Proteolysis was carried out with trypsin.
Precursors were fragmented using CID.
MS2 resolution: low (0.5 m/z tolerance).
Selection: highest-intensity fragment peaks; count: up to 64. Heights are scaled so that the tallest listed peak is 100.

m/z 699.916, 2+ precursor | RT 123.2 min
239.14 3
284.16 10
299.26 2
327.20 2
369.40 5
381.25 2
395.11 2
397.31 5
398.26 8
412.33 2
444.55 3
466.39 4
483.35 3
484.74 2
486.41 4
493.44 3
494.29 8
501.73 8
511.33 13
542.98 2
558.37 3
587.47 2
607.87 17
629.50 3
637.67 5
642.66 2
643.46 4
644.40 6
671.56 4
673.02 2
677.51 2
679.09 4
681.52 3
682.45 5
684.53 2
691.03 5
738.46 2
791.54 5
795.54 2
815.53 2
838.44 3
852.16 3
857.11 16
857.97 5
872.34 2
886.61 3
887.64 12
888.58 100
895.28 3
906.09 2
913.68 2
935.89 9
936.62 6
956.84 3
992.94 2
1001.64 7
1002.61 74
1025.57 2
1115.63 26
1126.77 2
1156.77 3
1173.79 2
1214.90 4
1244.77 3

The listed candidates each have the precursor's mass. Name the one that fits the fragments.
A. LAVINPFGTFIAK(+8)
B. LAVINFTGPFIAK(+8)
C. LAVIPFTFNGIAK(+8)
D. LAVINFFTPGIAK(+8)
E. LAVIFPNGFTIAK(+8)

The answer is A, LAVINPFGTFIAK(+8). b and y ions matched: 19 for A, 16 for B, 12 for C, 16 for D and 13 for E.

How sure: 0.99
Marked peaks: b3 (284.16) | a4 (369.40) | b4 (397.31) | a5 (483.35) | y4 (486.41) | b5-H2O (493.44) | b5-NH3 (494.29) | y9++ (501.73) | b5 (511.33) | y10++ (558.37) | y5 (587.47) | y11++ (607.87) | y12++ (643.46) | y6 (644.40) | parent-H2O++ (691.03) | b7-NH3 (738.46) | y7 (791.54) | b8-NH3 (795.54) | y8 (888.58) | b9 (913.68) | y9 (1002.61) | y10 (1115.63) | b11-NH3 (1156.77) | b11 (1173.79) | b12 (1244.77)